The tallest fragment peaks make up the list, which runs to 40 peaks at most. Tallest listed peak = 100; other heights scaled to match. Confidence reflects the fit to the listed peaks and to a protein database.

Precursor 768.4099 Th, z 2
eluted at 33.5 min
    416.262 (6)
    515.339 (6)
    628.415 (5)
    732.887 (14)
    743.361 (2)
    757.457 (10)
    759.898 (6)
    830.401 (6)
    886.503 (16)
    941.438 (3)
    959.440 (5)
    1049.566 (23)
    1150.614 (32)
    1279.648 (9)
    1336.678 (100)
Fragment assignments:
416.262 → y4
628.415 → y6
732.887 → y13^2
757.457 → y7
759.898 → parent-NH3^2
886.503 → y8
1049.566 → y9
1150.614 → y10
1279.648 → y11
1336.678 → y12
Sequences that fit:
  AKGETYEEIVGLAR - 99%
Modified residues: none
Elemental formula: C67H110N18O23
Calculated mass: 1534.7991 Da
Cleavages seen: 9 of 13
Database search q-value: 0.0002
Precursor neutral mass: 1534.805 Da
Order taken from the database: I9-V10, G11-R14

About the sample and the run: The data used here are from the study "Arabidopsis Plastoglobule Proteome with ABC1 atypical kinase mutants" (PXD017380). The sample material stems from Arabidopsis thaliana. Recorded for this sample: strain: Col-0; time: 2.5 weeks growth; medium: soil, 16 hour photoperiod. The digest was prepared with trypsin. MS instrument: Q Exactive.